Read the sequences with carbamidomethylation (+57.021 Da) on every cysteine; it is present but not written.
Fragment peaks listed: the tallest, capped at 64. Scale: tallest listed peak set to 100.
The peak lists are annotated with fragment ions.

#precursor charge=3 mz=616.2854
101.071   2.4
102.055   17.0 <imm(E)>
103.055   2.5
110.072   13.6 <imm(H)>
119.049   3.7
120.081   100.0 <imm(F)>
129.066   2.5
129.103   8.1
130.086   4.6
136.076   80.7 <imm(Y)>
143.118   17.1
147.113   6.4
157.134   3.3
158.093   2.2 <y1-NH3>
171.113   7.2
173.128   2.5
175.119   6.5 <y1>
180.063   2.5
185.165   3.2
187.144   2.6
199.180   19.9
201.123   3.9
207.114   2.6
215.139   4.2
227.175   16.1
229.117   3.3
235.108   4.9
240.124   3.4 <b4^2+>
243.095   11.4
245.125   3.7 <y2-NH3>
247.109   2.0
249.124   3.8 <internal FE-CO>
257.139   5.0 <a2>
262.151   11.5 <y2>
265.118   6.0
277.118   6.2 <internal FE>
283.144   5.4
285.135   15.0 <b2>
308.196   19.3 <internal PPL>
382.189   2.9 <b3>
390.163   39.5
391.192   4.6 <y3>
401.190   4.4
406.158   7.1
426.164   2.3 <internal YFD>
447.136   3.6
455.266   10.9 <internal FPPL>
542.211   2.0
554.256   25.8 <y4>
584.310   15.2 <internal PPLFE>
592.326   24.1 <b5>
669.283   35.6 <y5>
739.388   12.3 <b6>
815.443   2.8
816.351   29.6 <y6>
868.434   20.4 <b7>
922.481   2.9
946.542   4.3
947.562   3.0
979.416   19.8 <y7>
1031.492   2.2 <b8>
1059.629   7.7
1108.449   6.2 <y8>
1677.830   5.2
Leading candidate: HFPPLFEYFDYESR
Probability: 99%
Elemental formula: C90H115N19O24 | Bonds covered: 12 of 13 | Protein match: Vacuolar protein sorting-associated protein 35 (vps35, Q6ZM34) | Protein's organism: Danio rerio | Neutral mass: 1845.834 Da

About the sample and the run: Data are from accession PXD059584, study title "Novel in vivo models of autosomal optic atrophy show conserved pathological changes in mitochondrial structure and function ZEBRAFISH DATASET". Sampled organism(s): Danio rerio. The sample: material: larval heads. Peptides were generated by digestion with trypsin. Acquisition instrument: Q Exactive. Fragment peaks have been charge-reduced to 1+ wherever their charge could be determined.